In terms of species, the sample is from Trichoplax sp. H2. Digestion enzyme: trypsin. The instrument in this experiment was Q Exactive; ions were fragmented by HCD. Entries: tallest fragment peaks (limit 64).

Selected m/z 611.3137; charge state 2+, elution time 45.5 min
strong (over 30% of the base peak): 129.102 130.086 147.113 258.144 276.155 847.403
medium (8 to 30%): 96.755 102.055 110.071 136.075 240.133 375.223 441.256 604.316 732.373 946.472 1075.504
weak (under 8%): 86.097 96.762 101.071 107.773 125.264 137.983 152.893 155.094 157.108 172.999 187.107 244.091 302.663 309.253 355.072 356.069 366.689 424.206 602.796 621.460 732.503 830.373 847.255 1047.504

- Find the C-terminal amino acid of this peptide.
  It is lysine (K).

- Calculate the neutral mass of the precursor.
  By the relation M = (m/z − 1.00728) × 2, M is 1220.613 Da.

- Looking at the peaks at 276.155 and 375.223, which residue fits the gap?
  Gap: 99.068 | Match: valine (V) | Residue mass: 99.068

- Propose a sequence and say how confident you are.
  RVNAYQDVEK (confidence 99%)

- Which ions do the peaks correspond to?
  101.071 imm. Q | 102.055 imm. E | 129.102 y1-H2O | 130.086 y1-NH3 | 136.075 imm. Y | 147.113 y1 | 244.091 internal-QD | 258.144 y2-H2O | 276.155 y2 | 302.663 b5 2+ | 366.689 b6 2+ | 375.223 y3 | 424.206 b7 2+ | 441.256 b4 | 602.796 p-NH3 2+ | 604.316 b5 | 732.373 b6 | 830.373 b7-NH3 | 847.403 b7 | 946.472 b8 | 1047.504 y9-H2O

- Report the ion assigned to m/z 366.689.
  The ion at m/z 366.689 is b6 2+, corresponding to the first 6 residues (RVNAYQ), charge 2+.